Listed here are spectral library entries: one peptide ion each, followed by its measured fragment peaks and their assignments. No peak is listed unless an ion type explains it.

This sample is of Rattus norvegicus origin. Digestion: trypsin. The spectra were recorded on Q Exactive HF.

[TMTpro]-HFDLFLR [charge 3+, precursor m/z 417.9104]
Mz:110.071 relInt:41 assignment:imm. H
Mz:120.081 relInt:100 assignment:imm. F
Mz:158.092 relInt:5 assignment:y1-17
Mz:175.119 relInt:28 assignment:y1
Mz:221.640 relInt:20 assignment:b1^2
Mz:229.118 relInt:3 assignment:internal DL
Mz:233.165 relInt:7 assignment:internal LF-28
Mz:235.108 relInt:3 assignment:internal FD-28
Mz:261.160 relInt:6 assignment:internal LF
Mz:263.103 relInt:5 assignment:internal FD
Mz:271.176 relInt:8 assignment:y2-17
Mz:288.203 relInt:8 assignment:y2
Mz:305.214 relInt:61 assignment:whole tag
Mz:376.186 relInt:7 assignment:internal FDL
Mz:414.278 relInt:19 assignment:a1
Mz:435.271 relInt:17 assignment:y3
Mz:442.273 relInt:43 assignment:b1
Mz:548.355 relInt:38 assignment:y4
Mz:663.382 relInt:41 assignment:y5
Mz:704.369 relInt:35 assignment:b3
Mz:810.451 relInt:29 assignment:y6
Mz:1251.724 relInt:16 assignment:parent
Confidence: 99%

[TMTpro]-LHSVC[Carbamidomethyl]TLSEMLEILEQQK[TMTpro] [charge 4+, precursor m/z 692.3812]
Mz:243.134 relInt:9 assignment:internal LE
Mz:305.215 relInt:5 assignment:whole tag
Mz:451.320 relInt:45 assignment:y1
Mz:492.766 relInt:10 assignment:b6-18^2
Mz:562.352 relInt:9 assignment:y2-17
Mz:579.379 relInt:20 assignment:y2
Mz:642.390 relInt:5 assignment:b3
Mz:690.410 relInt:10 assignment:y3-17
Mz:707.438 relInt:13 assignment:y3
Mz:741.458 relInt:10 assignment:b4
Mz:836.485 relInt:11 assignment:y4
Mz:901.489 relInt:8 assignment:b5
Mz:949.565 relInt:5 assignment:y5
Mz:1002.536 relInt:13 assignment:b6
Mz:1087.626 relInt:6 assignment:a7
Mz:1097.610 relInt:12 assignment:b7-18
Mz:1115.620 relInt:22 assignment:b7
Mz:1184.642 relInt:23 assignment:b8-18
Mz:1202.652 relInt:15 assignment:b8
Mz:1303.701 relInt:7 assignment:a9
Mz:1313.685 relInt:75 assignment:b9-18
Mz:1331.695 relInt:100 assignment:b9
Mz:1434.741 relInt:7 assignment:a10
Mz:1444.726 relInt:5 assignment:b10-18
Mz:1462.736 relInt:73 assignment:b10
Mz:1575.820 relInt:23 assignment:b11
Mz:1704.862 relInt:35 assignment:b12
Confidence: 99%

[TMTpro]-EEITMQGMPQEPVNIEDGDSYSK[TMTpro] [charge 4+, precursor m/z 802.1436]
Mz:136.076 relInt:40 assignment:imm. Y
Mz:186.087 relInt:8 assignment:internal QG
Mz:226.119 relInt:21 assignment:internal PQ
Mz:260.107 relInt:7 assignment:internal MQ
Mz:305.215 relInt:6 assignment:whole tag
Mz:311.172 relInt:16 assignment:internal PVN
Mz:317.128 relInt:6 assignment:internal MQG
Mz:355.162 relInt:38 assignment:internal PQE
Mz:424.256 relInt:7 assignment:internal PVNI
Mz:434.257 relInt:6 assignment:b1
Mz:451.320 relInt:44 assignment:y1
Mz:538.352 relInt:93 assignment:y2
Mz:551.283 relInt:9 assignment:internal PQEPV
Mz:553.298 relInt:6 assignment:internal PVNIE
Mz:563.300 relInt:20 assignment:b2
Mz:665.326 relInt:14 assignment:internal PQEPVN
Mz:676.384 relInt:38 assignment:b3
Mz:701.416 relInt:31 assignment:y3
Mz:759.422 relInt:39 assignment:b4-18
Mz:777.431 relInt:72 assignment:b4
Mz:788.448 relInt:23 assignment:y4
Mz:890.464 relInt:17 assignment:b5-18
Mz:903.475 relInt:6 assignment:y5
Mz:908.471 relInt:29 assignment:b5
Mz:960.496 relInt:13 assignment:y6
Mz:1036.531 relInt:19 assignment:b6
Mz:1075.525 relInt:16 assignment:y7
Mz:1093.553 relInt:100 assignment:b7
Mz:1186.555 relInt:6 assignment:y8-18
Mz:1196.600 relInt:10 assignment:a8
Mz:1204.567 relInt:15 assignment:y8
Mz:1224.593 relInt:41 assignment:b8
Mz:1627.815 relInt:10 assignment:y12
Mz:1981.968 relInt:8 assignment:y15
Confidence: 99%

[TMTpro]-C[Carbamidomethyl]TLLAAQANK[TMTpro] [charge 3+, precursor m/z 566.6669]
Mz:115.087 relInt:4 assignment:internal AA-28
Mz:143.082 relInt:4 assignment:internal AA
Mz:172.108 relInt:2 assignment:internal AQ-28
Mz:185.128 relInt:3 assignment:internal LA
Mz:200.103 relInt:8 assignment:internal AQ
Mz:271.140 relInt:3 assignment:internal AAQ
Mz:305.214 relInt:10 assignment:whole tag
Mz:451.320 relInt:21 assignment:y1
Mz:465.245 relInt:8 assignment:b1
Mz:538.298 relInt:4 assignment:a2
Mz:548.282 relInt:10 assignment:b2-18
Mz:619.373 relInt:3 assignment:y3-17
Mz:636.400 relInt:30 assignment:y3
Mz:651.382 relInt:12 assignment:a3
Mz:661.366 relInt:12 assignment:b3-18
Mz:679.377 relInt:100 assignment:b3
Mz:746.450 relInt:7 assignment:y4-18
Mz:747.432 relInt:10 assignment:y4-17
Mz:764.461 relInt:11 assignment:y4
Mz:792.461 relInt:52 assignment:b4
Mz:818.468 relInt:2 assignment:y5-17
Mz:835.497 relInt:5 assignment:y5
Mz:863.498 relInt:28 assignment:b5
Mz:906.536 relInt:2 assignment:y6
Mz:934.535 relInt:11 assignment:b6
Confidence: 99%

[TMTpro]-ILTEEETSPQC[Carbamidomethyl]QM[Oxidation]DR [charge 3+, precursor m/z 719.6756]
Mz:175.119 relInt:15 assignment:y1
Mz:213.087 relInt:11 assignment:internal TE-18
Mz:226.119 relInt:10 assignment:internal PQ
Mz:231.098 relInt:7 assignment:internal TE
Mz:241.082 relInt:11 assignment:internal EE-18
Mz:259.092 relInt:12 assignment:internal EE
Mz:390.304 relInt:8 assignment:a1
Mz:418.298 relInt:34 assignment:b1
Mz:531.383 relInt:39 assignment:b2
Mz:565.240 relInt:6 assignment:y4
Mz:614.419 relInt:26 assignment:b3-18
Mz:632.430 relInt:35 assignment:b3
Mz:661.273 relInt:17 assignment:y5-64
Mz:725.271 relInt:23 assignment:y5
Mz:733.478 relInt:6 assignment:a4
Mz:743.462 relInt:18 assignment:b4-18
Mz:761.473 relInt:67 assignment:b4
Mz:789.331 relInt:13 assignment:y6-64
Mz:836.302 relInt:5 assignment:y6-17
Mz:853.329 relInt:14 assignment:y6
Mz:862.520 relInt:6 assignment:a5
Mz:872.505 relInt:6 assignment:b5-18
Mz:886.383 relInt:100 assignment:y7-64
Mz:890.515 relInt:55 assignment:b5
Mz:933.355 relInt:7 assignment:y7-17
Mz:950.382 relInt:90 assignment:y7
Mz:973.415 relInt:25 assignment:y8-64
Mz:1019.558 relInt:28 assignment:b6
Mz:1037.416 relInt:19 assignment:y8
Mz:1074.464 relInt:14 assignment:y9-64
Mz:1102.596 relInt:8 assignment:b7-18
Mz:1120.606 relInt:8 assignment:b7
Mz:1138.462 relInt:8 assignment:y9
Mz:1189.627 relInt:8 assignment:b8-18
Confidence: 99%

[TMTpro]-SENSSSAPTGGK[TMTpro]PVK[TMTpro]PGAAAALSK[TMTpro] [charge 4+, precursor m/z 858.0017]
Mz:305.214 relInt:7 assignment:whole tag
Mz:451.320 relInt:7 assignment:y1
Mz:538.352 relInt:9 assignment:y2
Mz:651.436 relInt:7 assignment:y3
Mz:722.474 relInt:7 assignment:y4
Mz:793.510 relInt:7 assignment:y5
Mz:864.547 relInt:6 assignment:y6
Mz:896.428 relInt:7 assignment:b6
Mz:967.465 relInt:15 assignment:b7
Mz:1521.962 relInt:5 assignment:y10
Mz:1711.909 relInt:21 assignment:b12
Mz:1718.081 relInt:22 assignment:y12
Mz:1908.033 relInt:5 assignment:b14
Mz:2264.427 relInt:6 assignment:y15
Mz:2340.334 relInt:28 assignment:b15
Mz:2462.527 relInt:25 assignment:y17
Mz:2636.479 relInt:10 assignment:b19
Mz:2707.515 relInt:10 assignment:b20
Mz:2778.554 relInt:10 assignment:b21
Mz:3428.975 relInt:100 assignment:parent
Confidence: 99%